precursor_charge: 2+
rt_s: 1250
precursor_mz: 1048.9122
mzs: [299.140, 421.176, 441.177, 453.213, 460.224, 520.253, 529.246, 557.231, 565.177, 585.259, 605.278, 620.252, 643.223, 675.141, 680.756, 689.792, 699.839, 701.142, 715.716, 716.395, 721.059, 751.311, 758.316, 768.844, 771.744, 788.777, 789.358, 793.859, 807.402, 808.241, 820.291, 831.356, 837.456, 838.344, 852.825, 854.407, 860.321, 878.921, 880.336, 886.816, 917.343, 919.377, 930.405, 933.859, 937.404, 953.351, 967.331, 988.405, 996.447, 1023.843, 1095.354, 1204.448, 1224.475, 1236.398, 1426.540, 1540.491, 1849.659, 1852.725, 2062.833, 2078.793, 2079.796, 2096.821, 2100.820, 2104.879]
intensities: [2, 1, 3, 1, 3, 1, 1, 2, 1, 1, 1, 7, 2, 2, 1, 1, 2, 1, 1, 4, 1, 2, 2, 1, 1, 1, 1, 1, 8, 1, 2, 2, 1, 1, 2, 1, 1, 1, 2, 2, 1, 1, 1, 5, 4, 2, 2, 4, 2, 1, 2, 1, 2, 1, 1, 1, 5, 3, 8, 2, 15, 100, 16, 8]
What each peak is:
- y5, 460.224
- y6, 620.252
- y7, 751.311
- y8, 838.344
- y12, 1224.475
- y14, 1426.540
- y17(2+), 933.859
- b6, 758.316
- y17-NH3, 1849.659
- precursor, 2096.821
First choice: MVYYNSDGNQSSMC(cam)GNGGR
Confidence in the match: high, 90%
Modifications: carbamidomethylation on C14 | Molecular formula: C82H125N27O32S3 | Share of listed intensity explained: 48% | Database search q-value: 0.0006 | Neutral mass: 2095.810 Da

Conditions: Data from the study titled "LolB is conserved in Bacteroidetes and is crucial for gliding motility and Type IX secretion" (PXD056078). Species of origin: Flavobacterium johnsoniae. The proteins had been digested by trypsin. Instrument | timsTOF Pro.